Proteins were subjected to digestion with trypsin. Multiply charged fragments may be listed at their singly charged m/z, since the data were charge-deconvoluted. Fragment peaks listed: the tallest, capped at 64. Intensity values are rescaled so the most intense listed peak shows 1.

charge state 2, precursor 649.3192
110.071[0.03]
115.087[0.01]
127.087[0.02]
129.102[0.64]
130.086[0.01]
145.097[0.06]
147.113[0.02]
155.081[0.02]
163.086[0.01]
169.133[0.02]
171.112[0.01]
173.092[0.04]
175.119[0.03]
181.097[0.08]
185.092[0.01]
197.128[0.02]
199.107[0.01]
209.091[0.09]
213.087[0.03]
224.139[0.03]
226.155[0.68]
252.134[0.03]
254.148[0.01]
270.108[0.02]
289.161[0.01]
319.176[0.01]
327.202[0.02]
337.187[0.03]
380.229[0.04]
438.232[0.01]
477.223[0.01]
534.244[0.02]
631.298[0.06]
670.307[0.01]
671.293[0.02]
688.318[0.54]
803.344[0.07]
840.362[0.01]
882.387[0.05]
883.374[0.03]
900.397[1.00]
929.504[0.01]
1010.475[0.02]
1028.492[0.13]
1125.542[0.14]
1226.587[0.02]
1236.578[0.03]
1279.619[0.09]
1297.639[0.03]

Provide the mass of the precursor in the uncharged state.
First m/z − 1.00728, then × 2: 1296.624 Da.

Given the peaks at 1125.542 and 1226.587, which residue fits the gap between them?
That is a gap of 101.045, so it matches threonine (T) (residue mass 101.048).

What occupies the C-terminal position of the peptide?
R (arginine).

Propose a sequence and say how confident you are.
ATPKPDGPGGMGGR, almost certain

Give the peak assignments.
900.397 = y10; 226.155 = int PK; 688.318 = y8; 1125.542 = y12; 1028.492 = y11; 181.097 = int TP-18; 803.344 = y9; 631.298 = y7; 145.097 = a2; 882.387 = y10-18; 380.229 = b4-18; 173.092 = b2; 175.119 = y1; 883.374 = y10-17; 213.087 = int PD; 252.134 = b3-18; 327.202 = int TPK; 671.293 = y8-17; 1010.475 = y11-18; 1226.587 = y13; 155.081 = b2-18; 270.108 = int PDG; 534.244 = y6; 171.112 = int TP-28; 477.223 = y5; 199.107 = int TP; 185.092 = int PD-28; 438.232 = int PKPD; 289.161 = y3

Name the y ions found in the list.
y1, y3, y5, y6, y7, y8, y9, y10, y11, y12 and y13.

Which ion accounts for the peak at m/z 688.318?
The peak at m/z 688.318 belongs to y8, i.e. the last 8 residues (GPGGMGGR), charge 1+.

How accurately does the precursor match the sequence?
Since the calculated m/z is 649.3195, the error works out to -0.5 ppm.